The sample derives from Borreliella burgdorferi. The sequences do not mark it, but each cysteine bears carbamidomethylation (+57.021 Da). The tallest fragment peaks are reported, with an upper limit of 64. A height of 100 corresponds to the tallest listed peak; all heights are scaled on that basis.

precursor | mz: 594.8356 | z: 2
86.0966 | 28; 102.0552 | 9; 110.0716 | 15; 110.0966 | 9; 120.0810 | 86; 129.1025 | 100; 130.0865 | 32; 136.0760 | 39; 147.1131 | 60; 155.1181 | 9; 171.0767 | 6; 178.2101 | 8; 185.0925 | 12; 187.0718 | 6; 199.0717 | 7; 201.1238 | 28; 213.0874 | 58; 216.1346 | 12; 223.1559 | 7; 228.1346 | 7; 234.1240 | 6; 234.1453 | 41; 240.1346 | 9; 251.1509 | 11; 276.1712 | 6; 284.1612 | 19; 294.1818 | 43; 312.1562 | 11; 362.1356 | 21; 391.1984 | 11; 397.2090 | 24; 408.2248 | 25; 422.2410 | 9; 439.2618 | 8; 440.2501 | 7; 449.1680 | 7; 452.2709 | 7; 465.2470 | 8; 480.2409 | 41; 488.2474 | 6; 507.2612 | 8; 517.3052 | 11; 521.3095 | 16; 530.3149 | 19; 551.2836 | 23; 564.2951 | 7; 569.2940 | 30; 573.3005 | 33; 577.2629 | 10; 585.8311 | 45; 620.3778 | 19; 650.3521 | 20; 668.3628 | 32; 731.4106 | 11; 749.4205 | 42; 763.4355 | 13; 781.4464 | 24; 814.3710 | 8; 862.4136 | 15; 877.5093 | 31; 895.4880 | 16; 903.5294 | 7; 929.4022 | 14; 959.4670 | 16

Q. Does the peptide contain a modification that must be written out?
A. Yes. Modification(s): cyclisation to pyroglutamate on the N-terminus and deamidation on N4.

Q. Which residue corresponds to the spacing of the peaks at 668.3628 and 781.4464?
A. The peaks are 113.0836 apart, matching leucine or isoleucine (L/I) with residue mass 113.0841.

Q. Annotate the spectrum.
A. y1-H2O at 129.1025, immonium F at 120.0810, y1 at 147.1131, precursor-H2O++ at 585.8311, y2 at 294.1818, b6 at 668.3628, y1-NH3 at 130.0865, immonium L/I at 86.0966, y3 at 408.2248, b7 at 781.4464, b6-H2O at 650.3521, y9-H2O++ at 530.3149, b5++ at 284.1612, y4 at 521.3095, b8 at 895.4880, b7-H2O at 763.4355, y3-NH3 at 391.1984, b2 at 240.1346, immonium E at 102.0552, y2-H2O at 276.1712

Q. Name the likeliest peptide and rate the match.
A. [Glu->pyro-Glu]-EKIN[Deamidated]VTLNFK
Estimated probability: 0.99
Alternative assignments: none in contention

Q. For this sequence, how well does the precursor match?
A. Calculated m/z: 594.8348; error: +1.4 ppm.

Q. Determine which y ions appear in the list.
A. y1, y2, y3 and y4.

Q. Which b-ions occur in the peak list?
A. b2, b5, b6, b7 and b8.

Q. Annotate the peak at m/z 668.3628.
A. Peak m/z 668.3628 -> b6: the first 6 residues (EKINVT), charge 1+.